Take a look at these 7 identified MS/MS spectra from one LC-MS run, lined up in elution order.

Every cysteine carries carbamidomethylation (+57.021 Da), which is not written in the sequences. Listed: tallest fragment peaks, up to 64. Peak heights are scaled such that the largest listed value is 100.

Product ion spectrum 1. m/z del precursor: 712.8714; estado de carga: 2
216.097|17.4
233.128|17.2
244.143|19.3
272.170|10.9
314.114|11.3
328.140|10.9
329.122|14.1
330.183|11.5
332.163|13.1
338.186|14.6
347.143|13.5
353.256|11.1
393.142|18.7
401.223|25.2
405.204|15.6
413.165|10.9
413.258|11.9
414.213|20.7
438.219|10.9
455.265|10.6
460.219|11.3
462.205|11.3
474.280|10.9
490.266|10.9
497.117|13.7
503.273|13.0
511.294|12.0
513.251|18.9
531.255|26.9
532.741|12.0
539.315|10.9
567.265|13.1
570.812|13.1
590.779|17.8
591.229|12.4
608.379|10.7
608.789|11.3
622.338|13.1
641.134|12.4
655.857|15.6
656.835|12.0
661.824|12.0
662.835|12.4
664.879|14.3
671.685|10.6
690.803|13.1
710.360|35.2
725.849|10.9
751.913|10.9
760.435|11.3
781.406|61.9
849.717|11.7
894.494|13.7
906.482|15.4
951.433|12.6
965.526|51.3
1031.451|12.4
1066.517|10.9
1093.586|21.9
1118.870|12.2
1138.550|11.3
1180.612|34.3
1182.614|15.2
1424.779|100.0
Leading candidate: MLSGAALAWSVYR
Certainty: high, 99%
Formula: C65H101N17O17S; Calculated mass: 1423.7282 Da; Precursor mass error: +0.0 ppm
Labelled peaks:
216.097|17.4 internal SGA
233.128|17.2 n/a
244.143|19.3 n/a
272.170|10.9 n/a
314.114|11.3 n/a
328.140|10.9 n/a
329.122|14.1 n/a
330.183|11.5 n/a
332.163|13.1 b3
338.186|14.6 y2
347.143|13.5 n/a
353.256|11.1 n/a
393.142|18.7 n/a
401.223|25.2 n/a
405.204|15.6 n/a
413.165|10.9 n/a
413.258|11.9 n/a
414.213|20.7 n/a
438.219|10.9 n/a
455.265|10.6 n/a
460.219|11.3 b5
462.205|11.3 n/a
474.280|10.9 n/a
490.266|10.9 n/a
497.117|13.7 n/a
503.273|13.0 n/a
511.294|12.0 n/a
513.251|18.9 b6-H2O
531.255|26.9 b6
532.741|12.0 n/a
539.315|10.9 n/a
567.265|13.1 n/a
570.812|13.1 n/a
590.779|17.8 n/a
591.229|12.4 n/a
608.379|10.7 n/a
608.789|11.3 n/a
622.338|13.1 n/a
641.134|12.4 n/a
655.857|15.6 n/a
656.835|12.0 n/a
661.824|12.0 n/a
662.835|12.4 n/a
664.879|14.3 n/a
671.685|10.6 n/a
690.803|13.1 n/a
710.360|35.2 y5
725.849|10.9 n/a
751.913|10.9 n/a
760.435|11.3 n/a
781.406|61.9 y6
849.717|11.7 n/a
894.494|13.7 y7
906.482|15.4 n/a
951.433|12.6 n/a
965.526|51.3 y8
1031.451|12.4 n/a
1066.517|10.9 n/a
1093.586|21.9 y10
1118.870|12.2 n/a
1138.550|11.3 n/a
1180.612|34.3 y11
1182.614|15.2 n/a
1424.779|100.0 n/a

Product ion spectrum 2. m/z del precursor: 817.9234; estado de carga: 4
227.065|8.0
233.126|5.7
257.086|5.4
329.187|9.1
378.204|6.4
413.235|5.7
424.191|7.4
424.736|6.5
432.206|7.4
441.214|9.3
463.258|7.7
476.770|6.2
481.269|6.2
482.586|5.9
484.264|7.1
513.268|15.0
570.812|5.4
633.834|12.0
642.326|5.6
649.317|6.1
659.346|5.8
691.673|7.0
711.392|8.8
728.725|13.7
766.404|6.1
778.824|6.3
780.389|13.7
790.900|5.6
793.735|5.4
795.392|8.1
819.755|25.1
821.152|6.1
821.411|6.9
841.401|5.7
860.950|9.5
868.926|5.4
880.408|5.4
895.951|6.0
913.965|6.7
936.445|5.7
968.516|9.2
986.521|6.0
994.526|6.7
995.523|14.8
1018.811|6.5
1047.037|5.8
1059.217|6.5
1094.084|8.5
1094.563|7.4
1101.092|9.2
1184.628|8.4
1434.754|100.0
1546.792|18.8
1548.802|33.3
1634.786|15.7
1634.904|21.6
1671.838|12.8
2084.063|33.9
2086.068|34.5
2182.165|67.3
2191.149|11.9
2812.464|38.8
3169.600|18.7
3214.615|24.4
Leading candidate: VDLEGNVIDKTPYYINPAGFTIHSAVHAAR
Certainty: fairly high, 90%
Formula: C148H226N40O44; Calculated mass: 3267.6677 Da; Precursor mass error: -1.0 ppm
Labelled peaks:
227.065|8.0 n/a
233.126|5.7 n/a
257.086|5.4 n/a
329.187|9.1 n/a
378.204|6.4 n/a
413.235|5.7 n/a
424.191|7.4 internal PYY
424.736|6.5 y8++
432.206|7.4 n/a
441.214|9.3 n/a
463.258|7.7 n/a
476.770|6.2 n/a
481.269|6.2 y9++
482.586|5.9 n/a
484.264|7.1 n/a
513.268|15.0 n/a
570.812|5.4 n/a
633.834|12.0 y12++
642.326|5.6 n/a
649.317|6.1 n/a
659.346|5.8 n/a
691.673|7.0 n/a
711.392|8.8 y7
728.725|13.7 n/a
766.404|6.1 y15-NH3++
778.824|6.3 n/a
780.389|13.7 n/a
790.900|5.6 n/a
793.735|5.4 n/a
795.392|8.1 b14-H2O++
819.755|25.1 n/a
821.152|6.1 n/a
821.411|6.9 n/a
841.401|5.7 n/a
860.950|9.5 b15++
868.926|5.4 n/a
880.408|5.4 n/a
895.951|6.0 n/a
913.965|6.7 n/a
936.445|5.7 n/a
968.516|9.2 n/a
986.521|6.0 n/a
994.526|6.7 y18++
995.523|14.8 n/a
1018.811|6.5 n/a
1047.037|5.8 n/a
1059.217|6.5 n/a
1094.084|8.5 n/a
1094.563|7.4 n/a
1101.092|9.2 n/a
1184.628|8.4 b11
1434.754|100.0 y14
1546.792|18.8 n/a
1548.802|33.3 y15
1634.786|15.7 n/a
1634.904|21.6 n/a
1671.838|12.8 n/a
2084.063|33.9 n/a
2086.068|34.5 n/a
2182.165|67.3 n/a
2191.149|11.9 n/a
2812.464|38.8 y26
3169.600|18.7 y29
3214.615|24.4 n/a

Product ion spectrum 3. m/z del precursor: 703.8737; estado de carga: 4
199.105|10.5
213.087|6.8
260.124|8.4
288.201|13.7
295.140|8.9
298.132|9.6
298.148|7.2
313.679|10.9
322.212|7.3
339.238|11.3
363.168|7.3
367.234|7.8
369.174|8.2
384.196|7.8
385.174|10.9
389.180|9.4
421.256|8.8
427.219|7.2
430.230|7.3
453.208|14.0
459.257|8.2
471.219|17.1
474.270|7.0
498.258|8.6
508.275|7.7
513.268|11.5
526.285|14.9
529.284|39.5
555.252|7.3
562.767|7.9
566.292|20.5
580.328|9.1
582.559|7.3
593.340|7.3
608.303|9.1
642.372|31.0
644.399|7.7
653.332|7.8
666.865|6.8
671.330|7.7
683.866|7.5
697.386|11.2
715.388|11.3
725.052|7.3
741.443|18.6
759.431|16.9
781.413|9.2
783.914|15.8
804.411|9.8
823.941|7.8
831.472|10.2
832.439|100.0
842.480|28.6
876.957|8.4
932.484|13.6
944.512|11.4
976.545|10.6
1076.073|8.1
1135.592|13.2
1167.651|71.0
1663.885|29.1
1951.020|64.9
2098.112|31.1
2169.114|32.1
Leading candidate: LLSASATAFSLSPEAAHTLNADLDKLR
Certainty: fairly high, 90%
Formula: C123H202N34O41; Calculated mass: 2811.4767 Da; Precursor mass error: -3.9 ppm
Labelled peaks:
199.105|10.5 n/a
213.087|6.8 n/a
260.124|8.4 internal SAT
288.201|13.7 y2
295.140|8.9 n/a
298.132|9.6 n/a
298.148|7.2 n/a
313.679|10.9 n/a
322.212|7.3 n/a
339.238|11.3 n/a
363.168|7.3 n/a
367.234|7.8 b4-H2O
369.174|8.2 internal PEAA
384.196|7.8 n/a
385.174|10.9 n/a
389.180|9.4 n/a
421.256|8.8 n/a
427.219|7.2 internal LSPE
430.230|7.3 n/a
453.208|14.0 n/a
459.257|8.2 n/a
471.219|17.1 n/a
474.270|7.0 n/a
498.258|8.6 n/a
508.275|7.7 n/a
513.268|11.5 n/a
526.285|14.9 n/a
529.284|39.5 n/a
555.252|7.3 n/a
562.767|7.9 n/a
566.292|20.5 n/a
580.328|9.1 n/a
582.559|7.3 n/a
593.340|7.3 n/a
608.303|9.1 n/a
642.372|31.0 n/a
644.399|7.7 y5
653.332|7.8 n/a
666.865|6.8 n/a
671.330|7.7 n/a
683.866|7.5 y12++
697.386|11.2 b8-H2O
715.388|11.3 b8
725.052|7.3 n/a
741.443|18.6 n/a
759.431|16.9 y6
781.413|9.2 n/a
783.914|15.8 y14++
804.411|9.8 n/a
823.941|7.8 y15-NH3++
831.472|10.2 n/a
832.439|100.0 y15++
842.480|28.6 n/a
876.957|8.4 n/a
932.484|13.6 y17++
944.512|11.4 y8
976.545|10.6 n/a
1076.073|8.1 y20-H2O++
1135.592|13.2 y21++
1167.651|71.0 n/a
1663.885|29.1 y15
1951.020|64.9 y18
2098.112|31.1 y19
2169.114|32.1 b22

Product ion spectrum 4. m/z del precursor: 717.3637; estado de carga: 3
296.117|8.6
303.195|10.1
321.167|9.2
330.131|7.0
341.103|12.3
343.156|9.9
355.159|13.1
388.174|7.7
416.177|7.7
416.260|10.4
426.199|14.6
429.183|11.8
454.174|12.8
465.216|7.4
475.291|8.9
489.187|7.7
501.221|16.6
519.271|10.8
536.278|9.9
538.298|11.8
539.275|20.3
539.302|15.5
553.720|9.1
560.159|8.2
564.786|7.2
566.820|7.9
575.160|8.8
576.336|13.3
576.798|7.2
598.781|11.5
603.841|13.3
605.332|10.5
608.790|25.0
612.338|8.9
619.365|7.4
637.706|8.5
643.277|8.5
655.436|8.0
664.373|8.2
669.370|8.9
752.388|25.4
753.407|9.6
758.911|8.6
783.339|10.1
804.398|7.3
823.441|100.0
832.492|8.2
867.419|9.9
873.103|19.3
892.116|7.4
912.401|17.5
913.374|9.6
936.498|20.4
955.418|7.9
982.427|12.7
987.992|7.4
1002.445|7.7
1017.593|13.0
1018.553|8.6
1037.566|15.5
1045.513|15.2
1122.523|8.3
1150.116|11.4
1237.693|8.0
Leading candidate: APADAIDMQSLTLADVYVTR
Certainty: fairly high, 90%
Formula: C93H152N24O32S; Calculated mass: 2149.0725 Da; Precursor mass error: -1.5 ppm
Labelled peaks:
296.117|8.6 n/a
303.195|10.1 n/a
321.167|9.2 n/a
330.131|7.0 n/a
341.103|12.3 n/a
343.156|9.9 n/a
355.159|13.1 b4
388.174|7.7 n/a
416.177|7.7 n/a
416.260|10.4 n/a
426.199|14.6 b5
429.183|11.8 n/a
454.174|12.8 n/a
465.216|7.4 n/a
475.291|8.9 n/a
489.187|7.7 n/a
501.221|16.6 n/a
519.271|10.8 n/a
536.278|9.9 n/a
538.298|11.8 y4
539.275|20.3 b6
539.302|15.5 n/a
553.720|9.1 n/a
560.159|8.2 n/a
564.786|7.2 n/a
566.820|7.9 y10-H2O++
575.160|8.8 n/a
576.336|13.3 n/a
576.798|7.2 n/a
598.781|11.5 n/a
603.841|13.3 n/a
605.332|10.5 n/a
608.790|25.0 n/a
612.338|8.9 n/a
619.365|7.4 y5-H2O
637.706|8.5 n/a
643.277|8.5 n/a
655.436|8.0 n/a
664.373|8.2 n/a
669.370|8.9 n/a
752.388|25.4 y6
753.407|9.6 n/a
758.911|8.6 n/a
783.339|10.1 n/a
804.398|7.3 n/a
823.441|100.0 y7
832.492|8.2 n/a
867.419|9.9 n/a
873.103|19.3 n/a
892.116|7.4 n/a
912.401|17.5 n/a
913.374|9.6 n/a
936.498|20.4 y8
955.418|7.9 n/a
982.427|12.7 b10-H2O
987.992|7.4 n/a
1002.445|7.7 n/a
1017.593|13.0 n/a
1018.553|8.6 n/a
1037.566|15.5 y9
1045.513|15.2 n/a
1122.523|8.3 n/a
1150.116|11.4 n/a
1237.693|8.0 y11

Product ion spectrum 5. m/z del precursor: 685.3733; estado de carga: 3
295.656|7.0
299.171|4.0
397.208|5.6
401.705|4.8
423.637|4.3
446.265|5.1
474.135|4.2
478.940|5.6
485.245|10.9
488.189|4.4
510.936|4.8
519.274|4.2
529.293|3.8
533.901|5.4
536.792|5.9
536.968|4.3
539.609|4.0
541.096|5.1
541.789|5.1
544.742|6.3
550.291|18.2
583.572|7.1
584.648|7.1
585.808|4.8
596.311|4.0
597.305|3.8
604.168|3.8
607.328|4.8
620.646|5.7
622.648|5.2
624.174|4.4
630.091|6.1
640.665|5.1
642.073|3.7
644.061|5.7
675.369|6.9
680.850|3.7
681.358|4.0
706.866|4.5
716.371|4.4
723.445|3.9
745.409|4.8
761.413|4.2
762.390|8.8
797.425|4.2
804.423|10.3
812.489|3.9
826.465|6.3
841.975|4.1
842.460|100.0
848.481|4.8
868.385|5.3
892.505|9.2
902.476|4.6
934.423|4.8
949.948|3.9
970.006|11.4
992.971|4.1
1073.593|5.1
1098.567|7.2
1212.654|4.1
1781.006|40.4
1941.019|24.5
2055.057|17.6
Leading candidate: ICVCLRPSLIPGLEDALK
Certainty: fairly high, 90%
Formula: C90H156N24O26S2; Calculated mass: 2053.1064 Da; Precursor mass error: -4.1 ppm
Labelled peaks:
295.656|7.0 n/a
299.171|4.0 n/a
397.208|5.6 internal PGLE
401.705|4.8 b6++
423.637|4.3 n/a
446.265|5.1 y4
474.135|4.2 n/a
478.940|5.6 n/a
485.245|10.9 n/a
488.189|4.4 n/a
510.936|4.8 n/a
519.274|4.2 n/a
529.293|3.8 internal VCLR
533.901|5.4 n/a
536.792|5.9 n/a
536.968|4.3 n/a
539.609|4.0 n/a
541.096|5.1 n/a
541.789|5.1 n/a
544.742|6.3 n/a
550.291|18.2 b9++
583.572|7.1 n/a
584.648|7.1 n/a
585.808|4.8 n/a
596.311|4.0 n/a
597.305|3.8 n/a
604.168|3.8 n/a
607.328|4.8 n/a
620.646|5.7 n/a
622.648|5.2 n/a
624.174|4.4 n/a
630.091|6.1 n/a
640.665|5.1 n/a
642.073|3.7 n/a
644.061|5.7 n/a
675.369|6.9 n/a
680.850|3.7 n/a
681.358|4.0 n/a
706.866|4.5 n/a
716.371|4.4 n/a
723.445|3.9 n/a
745.409|4.8 y7
761.413|4.2 n/a
762.390|8.8 n/a
797.425|4.2 n/a
804.423|10.3 n/a
812.489|3.9 n/a
826.465|6.3 n/a
841.975|4.1 n/a
842.460|100.0 y8
848.481|4.8 n/a
868.385|5.3 n/a
892.505|9.2 n/a
902.476|4.6 n/a
934.423|4.8 n/a
949.948|3.9 n/a
970.006|11.4 n/a
992.971|4.1 n/a
1073.593|5.1 n/a
1098.567|7.2 n/a
1212.654|4.1 b10
1781.006|40.4 y16
1941.019|24.5 y17
2055.057|17.6 n/a

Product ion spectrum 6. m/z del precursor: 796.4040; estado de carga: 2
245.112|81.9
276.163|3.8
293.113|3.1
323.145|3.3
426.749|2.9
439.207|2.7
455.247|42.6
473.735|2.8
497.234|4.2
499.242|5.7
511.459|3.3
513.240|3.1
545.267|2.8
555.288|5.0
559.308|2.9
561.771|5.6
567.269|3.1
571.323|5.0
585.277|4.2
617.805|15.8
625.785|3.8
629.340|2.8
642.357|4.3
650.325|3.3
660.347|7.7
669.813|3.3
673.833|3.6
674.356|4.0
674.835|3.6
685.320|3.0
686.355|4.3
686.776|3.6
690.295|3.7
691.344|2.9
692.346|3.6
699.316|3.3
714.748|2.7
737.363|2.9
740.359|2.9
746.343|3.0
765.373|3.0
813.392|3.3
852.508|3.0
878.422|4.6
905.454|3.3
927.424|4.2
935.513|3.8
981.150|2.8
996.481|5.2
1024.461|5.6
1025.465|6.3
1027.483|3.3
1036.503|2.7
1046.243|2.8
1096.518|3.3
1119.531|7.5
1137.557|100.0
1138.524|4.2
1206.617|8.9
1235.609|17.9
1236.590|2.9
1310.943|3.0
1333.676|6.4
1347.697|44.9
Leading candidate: LPDLDHGEFIPLPE
Certainty: fairly high, 90%
Formula: C74H110N16O23; Calculated mass: 1590.7930 Da; Precursor mass error: +0.3 ppm
Labelled peaks:
245.112|81.9 y2
276.163|3.8 n/a
293.113|3.1 n/a
323.145|3.3 n/a
426.749|2.9 n/a
439.207|2.7 b8++
455.247|42.6 y4
473.735|2.8 n/a
497.234|4.2 n/a
499.242|5.7 n/a
511.459|3.3 n/a
513.240|3.1 n/a
545.267|2.8 n/a
555.288|5.0 n/a
559.308|2.9 n/a
561.771|5.6 n/a
567.269|3.1 n/a
571.323|5.0 n/a
585.277|4.2 n/a
617.805|15.8 b11++
625.785|3.8 n/a
629.340|2.8 n/a
642.357|4.3 n/a
650.325|3.3 n/a
660.347|7.7 n/a
669.813|3.3 n/a
673.833|3.6 n/a
674.356|4.0 b12++
674.835|3.6 n/a
685.320|3.0 n/a
686.355|4.3 n/a
686.776|3.6 n/a
690.295|3.7 n/a
691.344|2.9 b6
692.346|3.6 n/a
699.316|3.3 n/a
714.748|2.7 n/a
737.363|2.9 n/a
740.359|2.9 n/a
746.343|3.0 n/a
765.373|3.0 n/a
813.392|3.3 n/a
852.508|3.0 n/a
878.422|4.6 n/a
905.454|3.3 n/a
927.424|4.2 n/a
935.513|3.8 n/a
981.150|2.8 n/a
996.481|5.2 a9
1024.461|5.6 b9
1025.465|6.3 b9 13C
1027.483|3.3 n/a
1036.503|2.7 n/a
1046.243|2.8 n/a
1096.518|3.3 n/a
1119.531|7.5 b10-H2O
1137.557|100.0 b10
1138.524|4.2 n/a
1206.617|8.9 n/a
1235.609|17.9 n/a
1236.590|2.9 n/a
1310.943|3.0 n/a
1333.676|6.4 n/a
1347.697|44.9 b12

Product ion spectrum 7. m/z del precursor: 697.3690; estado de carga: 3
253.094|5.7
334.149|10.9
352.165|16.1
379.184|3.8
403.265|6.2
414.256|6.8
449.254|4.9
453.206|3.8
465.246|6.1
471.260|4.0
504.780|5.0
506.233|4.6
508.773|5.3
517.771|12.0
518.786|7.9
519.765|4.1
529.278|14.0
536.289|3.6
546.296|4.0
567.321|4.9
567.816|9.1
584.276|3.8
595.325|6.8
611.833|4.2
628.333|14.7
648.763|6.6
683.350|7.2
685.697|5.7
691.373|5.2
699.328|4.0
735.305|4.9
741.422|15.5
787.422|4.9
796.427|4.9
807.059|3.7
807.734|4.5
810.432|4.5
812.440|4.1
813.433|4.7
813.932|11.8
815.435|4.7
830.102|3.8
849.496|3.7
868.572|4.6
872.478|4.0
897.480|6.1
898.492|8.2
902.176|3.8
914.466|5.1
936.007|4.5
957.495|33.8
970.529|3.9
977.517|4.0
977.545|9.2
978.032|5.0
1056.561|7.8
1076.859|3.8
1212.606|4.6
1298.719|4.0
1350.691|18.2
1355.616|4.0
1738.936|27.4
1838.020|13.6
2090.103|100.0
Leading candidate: HDVIAFLTHVSEIVGPEAR
Certainty: high, 99%
Formula: C94H148N26O28; Calculated mass: 2089.0956 Da; Precursor mass error: -5.0 ppm
Labelled peaks:
253.094|5.7 b2
334.149|10.9 b3-H2O
352.165|16.1 b3
379.184|3.8 n/a
403.265|6.2 n/a
414.256|6.8 n/a
449.254|4.9 b8++
453.206|3.8 internal HVSE
465.246|6.1 b4
471.260|4.0 n/a
504.780|5.0 n/a
506.233|4.6 n/a
508.773|5.3 b9-H2O++
517.771|12.0 b9++
518.786|7.9 n/a
519.765|4.1 n/a
529.278|14.0 y5
536.289|3.6 b5
546.296|4.0 n/a
567.321|4.9 n/a
567.816|9.1 n/a
584.276|3.8 n/a
595.325|6.8 n/a
611.833|4.2 n/a
628.333|14.7 y6
648.763|6.6 n/a
683.350|7.2 b6
685.697|5.7 n/a
691.373|5.2 parent-H2O+++
699.328|4.0 n/a
735.305|4.9 n/a
741.422|15.5 y7
787.422|4.9 n/a
796.427|4.9 b7
807.059|3.7 n/a
807.734|4.5 n/a
810.432|4.5 n/a
812.440|4.1 n/a
813.433|4.7 y15++
813.932|11.8 n/a
815.435|4.7 n/a
830.102|3.8 n/a
849.496|3.7 n/a
868.572|4.6 n/a
872.478|4.0 n/a
897.480|6.1 b8
898.492|8.2 n/a
902.176|3.8 n/a
914.466|5.1 n/a
936.007|4.5 n/a
957.495|33.8 y9
970.529|3.9 n/a
977.517|4.0 n/a
977.545|9.2 n/a
978.032|5.0 n/a
1056.561|7.8 y10
1076.859|3.8 n/a
1212.606|4.6 n/a
1298.719|4.0 n/a
1350.691|18.2 n/a
1355.616|4.0 n/a
1738.936|27.4 y16
1838.020|13.6 y17
2090.103|100.0 parent

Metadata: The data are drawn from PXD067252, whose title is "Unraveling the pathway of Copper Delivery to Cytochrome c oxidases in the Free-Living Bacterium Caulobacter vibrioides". Sampled organism(s): Caulobacter vibrioides NA1000. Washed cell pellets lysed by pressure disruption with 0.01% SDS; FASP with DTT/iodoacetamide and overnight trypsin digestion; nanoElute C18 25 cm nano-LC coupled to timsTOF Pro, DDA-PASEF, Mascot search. Experimental condition: strain: NA1000; material: whole cells. Digestion: trypsin. Acquired on timsTOF Pro.